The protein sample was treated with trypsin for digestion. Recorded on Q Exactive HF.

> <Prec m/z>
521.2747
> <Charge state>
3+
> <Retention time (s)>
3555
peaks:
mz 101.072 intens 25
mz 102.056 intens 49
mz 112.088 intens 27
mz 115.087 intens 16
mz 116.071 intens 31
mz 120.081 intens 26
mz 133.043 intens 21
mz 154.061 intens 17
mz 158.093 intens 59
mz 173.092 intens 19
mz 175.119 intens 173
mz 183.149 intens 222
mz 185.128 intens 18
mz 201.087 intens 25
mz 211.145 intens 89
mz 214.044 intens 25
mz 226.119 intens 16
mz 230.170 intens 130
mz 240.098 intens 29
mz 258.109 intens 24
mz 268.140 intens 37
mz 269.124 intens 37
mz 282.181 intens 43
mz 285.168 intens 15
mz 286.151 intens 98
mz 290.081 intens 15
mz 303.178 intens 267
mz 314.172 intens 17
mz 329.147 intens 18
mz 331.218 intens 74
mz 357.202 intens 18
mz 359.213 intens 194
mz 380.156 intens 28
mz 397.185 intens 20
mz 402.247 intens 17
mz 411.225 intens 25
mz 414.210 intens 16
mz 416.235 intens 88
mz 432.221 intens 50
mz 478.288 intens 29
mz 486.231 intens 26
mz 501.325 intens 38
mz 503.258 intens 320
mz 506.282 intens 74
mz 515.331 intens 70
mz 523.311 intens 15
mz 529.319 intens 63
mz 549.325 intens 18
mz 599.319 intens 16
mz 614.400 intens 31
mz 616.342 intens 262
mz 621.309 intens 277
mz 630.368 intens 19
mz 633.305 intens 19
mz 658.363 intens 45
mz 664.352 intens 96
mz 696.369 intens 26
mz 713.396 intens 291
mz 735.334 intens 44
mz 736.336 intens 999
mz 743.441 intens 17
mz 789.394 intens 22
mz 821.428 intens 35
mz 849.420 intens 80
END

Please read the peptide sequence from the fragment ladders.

The 3+ precursor ion, m/z 521.2747, has neutral mass 1560.802 Da.

From a start of water plus a proton (19.018), the y ions read from the C-terminal end:
y1 175.119: +156.101 = R
y2 303.178: +128.059 = Q
y3 432.221: +129.043 = E
y4 503.258: +71.037 = A
y5 616.342: +113.084 = L/I
y6 713.396: +97.054 = P
Beyond the last y ion, up to the whole peptide (MH+): 848.41 = an unread stretch

b ions: N-terminus first, starting mass one proton (1.007):
b1 359.213: +358.206 = E with the terminal +229.16
b2 506.282: +147.069 = F
b3 621.309: +115.027 = D
b4 736.336: +115.027 = D
b5 849.420: +113.084 = L/I

The peptide comes out as (+229.16)-EFDDLPLAEQR, calculated mass 1560.799 Da. The steps do not tell L from I, so the letters chosen there are not shown by the ladders.

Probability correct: 99%
Peak identities:
immonium Q 101.07
immonium E 102.06
immonium R-NH3 112.09
immonium F 120.08
y1-NH3 158.09
internal-AE-CO 173.09
y1 175.12
internal-LP-CO 183.15
internal-LA 185.13
internal-AE 201.09
internal-LP 211.15
cleaved tag 230.17
internal-EQ-H2O 240.10
internal-EQ 258.11
internal-PLA 282.18
y2-H2O 285.17
y2-NH3 286.15
y2 303.18
internal-LAE 314.17
internal-AEQ 329.15
a1 331.22
y6++ 357.20
b1 359.21
internal-PLAE 411.23
y3-H2O 414.21
y3 432.22
a2 478.29
y4-NH3 486.23
y4 503.26
b2 506.28
y5-NH3 599.32
y5 616.34
b3 621.31
y6-NH3 696.37
y6 713.40
b4 736.34
a5 821.43
b5 849.42